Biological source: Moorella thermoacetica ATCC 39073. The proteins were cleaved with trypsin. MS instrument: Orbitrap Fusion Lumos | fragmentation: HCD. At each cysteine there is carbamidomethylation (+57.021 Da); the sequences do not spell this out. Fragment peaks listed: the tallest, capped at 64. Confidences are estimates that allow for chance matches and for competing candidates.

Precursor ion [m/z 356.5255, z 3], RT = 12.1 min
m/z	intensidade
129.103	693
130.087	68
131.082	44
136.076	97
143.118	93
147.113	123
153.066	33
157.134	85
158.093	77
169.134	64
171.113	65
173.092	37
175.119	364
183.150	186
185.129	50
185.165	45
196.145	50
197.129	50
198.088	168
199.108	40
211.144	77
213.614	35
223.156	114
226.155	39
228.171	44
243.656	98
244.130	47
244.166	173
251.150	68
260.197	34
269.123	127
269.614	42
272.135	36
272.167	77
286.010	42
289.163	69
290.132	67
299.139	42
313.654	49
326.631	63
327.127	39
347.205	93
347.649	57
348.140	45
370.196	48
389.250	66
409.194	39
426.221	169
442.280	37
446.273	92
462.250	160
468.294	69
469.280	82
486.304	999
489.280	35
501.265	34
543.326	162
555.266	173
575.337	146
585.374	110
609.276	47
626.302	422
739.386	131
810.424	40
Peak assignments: 175.119 -> y1, 289.163 -> y2, 426.221 -> y3, 213.614 -> y3^2, 555.266 -> y4, 626.302 -> y5, 313.654 -> y5^2, 739.386 -> y6, 370.196 -> y6^2, 810.424 -> y7, 171.113 -> b2, 158.093 -> y1-NH3, 272.135 -> y2-NH3, 409.194 -> y3-NH3, 609.276 -> y5-NH3, 143.118 -> a2
Call: LGSALAEHNR, firm, 99%
Formula: C44H74N16O15
Explained intensity: 26%